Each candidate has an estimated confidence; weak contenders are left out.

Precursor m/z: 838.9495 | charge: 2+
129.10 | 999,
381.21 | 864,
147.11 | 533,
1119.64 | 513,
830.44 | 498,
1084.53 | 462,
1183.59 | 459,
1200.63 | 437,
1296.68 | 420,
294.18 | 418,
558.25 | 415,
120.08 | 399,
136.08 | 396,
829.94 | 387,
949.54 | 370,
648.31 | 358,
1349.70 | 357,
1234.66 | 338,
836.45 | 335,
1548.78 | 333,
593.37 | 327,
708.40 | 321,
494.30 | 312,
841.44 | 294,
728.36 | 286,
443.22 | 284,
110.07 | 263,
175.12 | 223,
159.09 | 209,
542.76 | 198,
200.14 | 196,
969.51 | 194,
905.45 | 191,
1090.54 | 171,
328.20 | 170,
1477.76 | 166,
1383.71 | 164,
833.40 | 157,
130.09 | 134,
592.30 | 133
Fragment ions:
- y1, 147.11
- y2, 294.18
- y3, 381.21
- y4, 494.30
- y5, 593.37
- y6, 708.40
- y7, 836.45
- y8, 949.54
- y10, 1119.64
- y11, 1234.66
- y12, 1349.70
- y13, 1477.76
- y14, 1548.78
- b2, 200.14
- b3, 328.20
- b4, 443.22
- b5, 558.25
- b7, 728.36
- b8, 841.44
- b9, 969.51
- b10, 1084.53
- b10++, 542.76
- b11, 1183.59
- b11++, 592.30
- b12, 1296.68
- b13, 1383.71
- y1-H2O, 129.10
- y1-NH3, 130.09
- precursor-H2O++, 829.94
- precursor-NH3++, 830.44
- F immonium, 120.08
Call: KAQDDGLLQDVISFK - 0.99
Modifications: none; Precursor mass error: +3.8 ppm; Intensity explained: 82%; Cleavages seen: 13 of 14; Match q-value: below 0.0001; Order taken from the database: G6-L7

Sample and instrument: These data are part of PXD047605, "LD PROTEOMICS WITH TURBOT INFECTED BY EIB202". The specimen is from Scophthalmus maximus. The sample: material: liver lipid droplets; time: 48 hours post-injection; treatment: PBS injection (control). The digesting enzyme was trypsin. MS/MS on Q Exactive HF, fragmentation by HCD.